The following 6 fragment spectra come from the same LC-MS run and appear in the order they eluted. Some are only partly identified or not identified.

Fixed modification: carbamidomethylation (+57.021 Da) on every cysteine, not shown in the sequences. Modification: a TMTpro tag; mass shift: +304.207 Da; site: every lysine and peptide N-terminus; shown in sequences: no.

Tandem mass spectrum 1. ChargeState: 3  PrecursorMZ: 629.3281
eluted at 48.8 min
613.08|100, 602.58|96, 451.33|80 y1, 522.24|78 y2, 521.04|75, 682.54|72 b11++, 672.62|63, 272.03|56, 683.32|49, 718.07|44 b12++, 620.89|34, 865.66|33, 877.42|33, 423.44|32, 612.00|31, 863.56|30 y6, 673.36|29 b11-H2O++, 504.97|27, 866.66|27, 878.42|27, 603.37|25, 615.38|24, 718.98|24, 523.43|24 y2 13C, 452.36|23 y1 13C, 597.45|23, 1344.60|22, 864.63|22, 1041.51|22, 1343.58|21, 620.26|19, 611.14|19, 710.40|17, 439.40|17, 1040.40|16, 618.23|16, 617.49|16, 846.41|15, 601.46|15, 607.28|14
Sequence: DDNNDGSGGARAK isolated at M+1 (0.30); EYLLQYN[Deamidated]DPNRR (0.10)
Another sequence also explains some of the peaks.
Measured neutral mass: 1884.962 Da (M+1 peak)

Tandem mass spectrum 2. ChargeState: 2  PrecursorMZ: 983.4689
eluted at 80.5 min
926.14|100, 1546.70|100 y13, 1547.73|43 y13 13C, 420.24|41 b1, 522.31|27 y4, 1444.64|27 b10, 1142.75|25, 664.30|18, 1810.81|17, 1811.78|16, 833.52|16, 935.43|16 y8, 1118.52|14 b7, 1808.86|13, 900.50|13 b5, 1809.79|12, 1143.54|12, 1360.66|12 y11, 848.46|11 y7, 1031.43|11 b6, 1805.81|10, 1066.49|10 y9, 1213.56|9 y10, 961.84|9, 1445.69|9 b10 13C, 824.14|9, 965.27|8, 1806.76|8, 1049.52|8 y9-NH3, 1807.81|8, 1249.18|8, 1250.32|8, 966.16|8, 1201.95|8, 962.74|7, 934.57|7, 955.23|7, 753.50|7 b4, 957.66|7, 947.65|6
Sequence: N[Deamidated]GEFFMSPNDFVTR (0.99)
Species: Homo sapiens; Measured neutral mass: 1964.923 Da

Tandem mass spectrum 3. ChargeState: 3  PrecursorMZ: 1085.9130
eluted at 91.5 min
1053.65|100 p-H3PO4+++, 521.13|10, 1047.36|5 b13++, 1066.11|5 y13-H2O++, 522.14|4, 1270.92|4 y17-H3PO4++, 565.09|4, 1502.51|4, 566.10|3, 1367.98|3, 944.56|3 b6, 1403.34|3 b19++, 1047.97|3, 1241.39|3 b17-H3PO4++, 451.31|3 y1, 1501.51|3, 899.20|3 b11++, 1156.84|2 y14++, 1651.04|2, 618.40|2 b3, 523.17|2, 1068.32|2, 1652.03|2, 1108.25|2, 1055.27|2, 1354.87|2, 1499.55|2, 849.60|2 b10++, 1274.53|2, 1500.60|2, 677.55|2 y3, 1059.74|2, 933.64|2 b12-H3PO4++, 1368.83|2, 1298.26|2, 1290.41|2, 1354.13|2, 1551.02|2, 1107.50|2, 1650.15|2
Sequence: AIEPNDYTGKVS[Phospho]EEIEDIIK (0.90)
Species: Homo sapiens; Measured neutral mass: 3254.717 Da

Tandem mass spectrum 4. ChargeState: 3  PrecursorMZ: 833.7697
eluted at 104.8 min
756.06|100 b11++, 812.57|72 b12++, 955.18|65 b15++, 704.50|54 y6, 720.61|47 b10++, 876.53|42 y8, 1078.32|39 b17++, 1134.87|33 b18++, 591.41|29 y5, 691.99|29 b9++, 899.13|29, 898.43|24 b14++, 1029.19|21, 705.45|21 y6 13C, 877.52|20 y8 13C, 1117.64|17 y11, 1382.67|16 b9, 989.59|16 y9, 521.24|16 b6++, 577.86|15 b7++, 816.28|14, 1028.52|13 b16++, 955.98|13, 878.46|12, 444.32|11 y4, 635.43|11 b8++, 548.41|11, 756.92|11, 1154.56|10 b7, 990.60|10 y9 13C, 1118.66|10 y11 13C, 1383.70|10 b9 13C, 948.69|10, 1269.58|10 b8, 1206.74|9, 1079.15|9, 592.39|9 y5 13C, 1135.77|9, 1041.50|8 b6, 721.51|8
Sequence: EEADEYIDIGALN[Deamidated]GIFVLGR (0.95)
Species: Homo sapiens; Measured neutral mass: 2498.287 Da

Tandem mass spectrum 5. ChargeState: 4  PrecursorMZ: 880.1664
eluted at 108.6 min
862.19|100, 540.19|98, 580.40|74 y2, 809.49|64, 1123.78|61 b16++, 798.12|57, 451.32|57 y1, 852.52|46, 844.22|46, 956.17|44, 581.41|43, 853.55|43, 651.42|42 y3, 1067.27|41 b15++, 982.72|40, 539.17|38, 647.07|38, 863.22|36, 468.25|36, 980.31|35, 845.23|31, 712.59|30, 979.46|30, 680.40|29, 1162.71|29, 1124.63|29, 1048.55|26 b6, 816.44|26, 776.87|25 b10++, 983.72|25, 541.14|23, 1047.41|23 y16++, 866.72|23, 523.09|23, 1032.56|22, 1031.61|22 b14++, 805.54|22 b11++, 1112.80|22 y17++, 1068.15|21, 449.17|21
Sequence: EEQDIEIMMEGCEYAISN[Deamidated]AEAFAEK isolated at M+1 (0.80); EEQDIEIMMEGCEYAISNAEAFAEK isolated at M+2 (0.10)
Deamidation and a 13C precursor both add about 1 Da.
Species: Homo sapiens; Measured neutral mass: 3516.636 Da (M+1 peak)

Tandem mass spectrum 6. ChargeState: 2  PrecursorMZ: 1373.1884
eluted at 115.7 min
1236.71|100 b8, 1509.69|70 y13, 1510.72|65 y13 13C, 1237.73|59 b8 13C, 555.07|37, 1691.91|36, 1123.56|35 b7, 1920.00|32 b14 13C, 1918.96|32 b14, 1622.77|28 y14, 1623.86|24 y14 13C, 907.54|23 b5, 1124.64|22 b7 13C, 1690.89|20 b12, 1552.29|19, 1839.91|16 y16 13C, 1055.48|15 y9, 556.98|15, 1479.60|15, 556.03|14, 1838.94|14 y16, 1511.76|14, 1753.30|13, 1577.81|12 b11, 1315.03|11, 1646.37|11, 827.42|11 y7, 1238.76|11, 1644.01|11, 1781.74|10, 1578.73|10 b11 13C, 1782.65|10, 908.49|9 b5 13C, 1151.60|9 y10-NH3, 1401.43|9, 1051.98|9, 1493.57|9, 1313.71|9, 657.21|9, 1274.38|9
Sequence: FEVNISELPDEIDISSYIEQT (0.90)
Species: Homo sapiens; Measured neutral mass: 2744.362 Da

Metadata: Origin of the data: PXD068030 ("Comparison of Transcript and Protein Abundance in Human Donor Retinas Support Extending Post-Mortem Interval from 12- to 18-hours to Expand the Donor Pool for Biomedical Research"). Sampled organism(s): Homo sapiens. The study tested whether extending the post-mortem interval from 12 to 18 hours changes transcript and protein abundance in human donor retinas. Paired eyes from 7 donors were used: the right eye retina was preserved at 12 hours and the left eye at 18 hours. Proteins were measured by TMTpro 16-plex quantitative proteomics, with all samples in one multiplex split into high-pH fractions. Sample details: material: retina (macular punch inferior to fovea); mixed in multiplex: post-mortem interval 12 h and 18 h, 7 donors; fraction: high pH fraction 22% acetonitrile. Digest: trypsin. These are CID spectra acquired on Orbitrap Eclipse. Low-resolution MS/MS; allow 0.5 m/z on fragment masses.